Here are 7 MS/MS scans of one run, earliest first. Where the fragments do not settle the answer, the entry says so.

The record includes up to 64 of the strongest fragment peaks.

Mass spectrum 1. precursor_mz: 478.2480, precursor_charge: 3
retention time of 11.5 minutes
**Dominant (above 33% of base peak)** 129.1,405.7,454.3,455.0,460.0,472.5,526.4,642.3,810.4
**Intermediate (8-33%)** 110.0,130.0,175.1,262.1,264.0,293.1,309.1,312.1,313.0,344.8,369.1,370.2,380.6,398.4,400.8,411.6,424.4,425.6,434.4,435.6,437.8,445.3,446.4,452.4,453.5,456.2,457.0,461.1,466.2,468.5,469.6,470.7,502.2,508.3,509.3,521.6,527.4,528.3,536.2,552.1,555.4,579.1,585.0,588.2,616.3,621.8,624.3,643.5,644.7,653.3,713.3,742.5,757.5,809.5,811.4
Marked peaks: Imm-H = 110.0, y1 = 175.1, b7^2 = 312.1, y3 = 369.1, y8^2 = 405.7, y9^2 = 454.3, b5 = 455.0, b5 M+1 = 456.2, y4-H2O or b11-H2O^2 = 466.2, precursor-H2O^3 = 472.5, b6-H2O = 508.3, b6 = 526.4, b6 M+1 = 527.4, y6 = 642.3, y6 M+1 = 643.5, y7 = 713.3, y8 = 810.4, y8 M+1 = 811.4
Match: KPASAAPPAGTN[+0.9840]HGR
Estimated confidence: fairly confident

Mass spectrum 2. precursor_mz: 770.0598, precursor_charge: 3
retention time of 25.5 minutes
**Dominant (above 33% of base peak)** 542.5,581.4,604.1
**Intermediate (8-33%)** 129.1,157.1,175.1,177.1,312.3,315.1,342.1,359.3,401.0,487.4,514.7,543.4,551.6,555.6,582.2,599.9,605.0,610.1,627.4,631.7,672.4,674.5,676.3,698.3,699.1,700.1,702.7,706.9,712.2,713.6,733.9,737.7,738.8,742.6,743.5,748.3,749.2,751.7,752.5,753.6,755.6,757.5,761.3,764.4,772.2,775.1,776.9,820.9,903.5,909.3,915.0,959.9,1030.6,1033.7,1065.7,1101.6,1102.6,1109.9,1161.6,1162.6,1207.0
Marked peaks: y1-H2O = 129.1, y3 = 315.1, b10-H2O^2 = 542.5, b10^2 = 551.6, y11^2 = 555.6, b11^2 = 599.9, y12^2 = 604.1, y6 = 627.4, y7 or b13^2 = 698.3, b9 = 1030.6, b10 = 1101.6, b10 M+1 = 1102.6, y11 = 1109.9
Match: DGDREEVTKAPPVSQAPNTPAK selected as M+1
Estimated confidence: leaning

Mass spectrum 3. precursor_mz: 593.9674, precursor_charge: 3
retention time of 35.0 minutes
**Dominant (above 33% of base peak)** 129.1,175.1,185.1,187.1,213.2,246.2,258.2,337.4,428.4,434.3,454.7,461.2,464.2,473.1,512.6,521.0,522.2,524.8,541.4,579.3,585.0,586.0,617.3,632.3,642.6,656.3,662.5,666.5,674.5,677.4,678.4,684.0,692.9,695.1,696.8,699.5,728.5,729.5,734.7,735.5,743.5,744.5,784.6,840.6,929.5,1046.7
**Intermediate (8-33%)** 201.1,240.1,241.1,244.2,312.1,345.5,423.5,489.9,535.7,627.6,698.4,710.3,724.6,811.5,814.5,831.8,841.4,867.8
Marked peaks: y1 = 175.1, b2 = 213.2, y2 = 246.2, b9^2 = 461.2, y6 = 674.5, y13^2 = 678.4, b14^2 = 710.3, b7 or y14^2 = 734.7, y15^2 = 784.6, y10 = 1046.7
Match: VLVLATHGEGEPTDN[+0.9840]AR
Estimated confidence: fairly confident

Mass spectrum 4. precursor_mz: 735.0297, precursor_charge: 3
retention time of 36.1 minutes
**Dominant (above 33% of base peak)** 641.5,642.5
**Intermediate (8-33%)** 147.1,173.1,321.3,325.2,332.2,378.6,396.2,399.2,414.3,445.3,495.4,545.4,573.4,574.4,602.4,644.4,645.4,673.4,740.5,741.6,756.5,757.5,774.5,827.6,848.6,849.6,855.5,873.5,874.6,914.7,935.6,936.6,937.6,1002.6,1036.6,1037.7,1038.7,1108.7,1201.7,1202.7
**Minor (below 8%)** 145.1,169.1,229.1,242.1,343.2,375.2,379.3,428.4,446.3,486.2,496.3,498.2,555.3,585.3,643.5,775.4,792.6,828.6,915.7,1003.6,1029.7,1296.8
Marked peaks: y1 = 147.1, y6^2 = 321.3, y8^2 = 414.3, y4 = 445.3, b5-NH3 = 585.3, b5 = 602.4, y6 = 641.5, y6 M+1 = 642.5, b12^2 or a6 = 645.4, b6 = 673.4, y7 = 740.5, y7 M+1 = 741.6, b7-H2O = 756.5, b7 = 774.5, b7 M+1 = 775.4, y16-H2O^2 = 792.6, y8 = 827.6, y8 M+1 = 828.6, b8-H2O = 855.5, b8 = 873.5, b8 M+1 = 874.6, y9 = 914.7, y9 M+1 = 915.7, b9 = 1002.6, b9 M+1 = 1003.6, y10 = 1029.7, y20^2 = 1037.7, y12 = 1201.7, y12 M+1 = 1202.7
Match: KDETQATVEN[+0.9840]GDSSVPVQAVK
Estimated confidence: confident

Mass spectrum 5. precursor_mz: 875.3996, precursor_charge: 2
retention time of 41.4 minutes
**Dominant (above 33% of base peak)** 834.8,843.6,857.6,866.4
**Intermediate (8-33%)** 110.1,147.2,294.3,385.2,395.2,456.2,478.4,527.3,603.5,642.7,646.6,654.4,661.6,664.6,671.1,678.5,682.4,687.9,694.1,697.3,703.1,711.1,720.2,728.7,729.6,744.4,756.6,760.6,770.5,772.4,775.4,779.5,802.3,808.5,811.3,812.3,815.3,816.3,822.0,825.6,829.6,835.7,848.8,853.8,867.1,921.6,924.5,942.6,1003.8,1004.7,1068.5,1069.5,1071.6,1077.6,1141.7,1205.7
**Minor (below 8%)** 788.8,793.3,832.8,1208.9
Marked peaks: Imm-H = 110.1, y1 = 147.2, y2 = 294.3, b4-H2O = 385.2, y3 = 395.2, b5-H2O = 456.2, b6-H2O = 527.3, y9^2 = 603.5, a7 = 654.4, b12^2 = 678.5, b7 = 682.4, y12^2 = 703.1, y13^2 = 760.6, b14-H2O^2 = 793.3, y6 = 808.5, b8 = 829.6, precursor-H2O^2 = 866.4, y7 = 921.6, b9-H2O = 924.5, b9 = 942.6, y8 = 1068.5, y8 M+1 = 1069.5, b10 = 1071.6, y9 = 1205.7
Match: ETN[+0.9840]GAAHFLEHM[+15.9949]TFK
Estimated confidence: fairly confident

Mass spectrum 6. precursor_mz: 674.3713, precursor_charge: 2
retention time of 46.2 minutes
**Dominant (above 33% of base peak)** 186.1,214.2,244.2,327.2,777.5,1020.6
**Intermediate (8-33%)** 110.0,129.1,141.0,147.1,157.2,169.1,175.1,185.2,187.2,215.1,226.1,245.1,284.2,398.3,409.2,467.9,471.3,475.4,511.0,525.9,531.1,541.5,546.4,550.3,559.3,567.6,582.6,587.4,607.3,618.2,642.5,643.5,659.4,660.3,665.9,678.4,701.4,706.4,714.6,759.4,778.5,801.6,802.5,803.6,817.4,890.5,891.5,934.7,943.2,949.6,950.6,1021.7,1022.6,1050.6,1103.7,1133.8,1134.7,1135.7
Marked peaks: y1-H2O = 129.1, y1 = 147.1, a2 = 186.1, b2 = 214.2, y2-H2O = 226.1, y2 = 244.2, b3 = 327.2, b4 = 398.3, y4 = 471.3, y8^2 = 475.4, y9^2 = 511.0, y10^2 = 567.6, y6 = 701.4, y7 = 802.5, y7 M+1 = 803.6, y8 = 949.6, y8 M+1 = 950.6, y9 = 1020.6, y9 M+1 = 1021.7, b10 = 1103.7, y10 = 1133.8, y10 M+1 = 1134.7
Match: NVLAFTDDKVPK selected as M+1
Estimated confidence: confident

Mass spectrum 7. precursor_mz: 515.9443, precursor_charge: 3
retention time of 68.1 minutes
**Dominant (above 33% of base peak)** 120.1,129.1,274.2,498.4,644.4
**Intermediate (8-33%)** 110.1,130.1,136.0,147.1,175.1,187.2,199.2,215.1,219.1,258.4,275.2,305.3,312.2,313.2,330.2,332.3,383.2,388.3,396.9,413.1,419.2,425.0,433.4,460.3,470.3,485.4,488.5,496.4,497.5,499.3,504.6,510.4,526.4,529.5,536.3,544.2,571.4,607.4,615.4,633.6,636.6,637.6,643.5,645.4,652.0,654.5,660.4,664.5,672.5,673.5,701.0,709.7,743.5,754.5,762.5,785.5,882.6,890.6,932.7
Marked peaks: Imm-H = 110.1, Imm-F = 120.1, y1 = 175.1, y2 = 274.2, b7^2 = 396.9, y4 = 460.3, b8^2 = 470.3, y5 = 607.4, y11^2 = 652.0, b6 = 664.5, y12^2 = 709.7, y6 = 754.5, y7 = 882.6
Match: KN[+0.9840]GLIHQFFADVR
Estimated confidence: leaning
Alternatives: KNGLIHQ[+0.9840]FFADVR, doubtful

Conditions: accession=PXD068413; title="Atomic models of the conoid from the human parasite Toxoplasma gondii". Biological source: Toxoplasma gondii. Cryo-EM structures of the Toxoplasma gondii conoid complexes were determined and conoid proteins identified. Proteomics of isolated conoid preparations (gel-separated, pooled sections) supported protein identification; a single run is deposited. Peptides were produced with trypsin as the protease. Data were collected on Orbitrap Eclipse. Expect fragment mass errors of up to 0.5 m/z.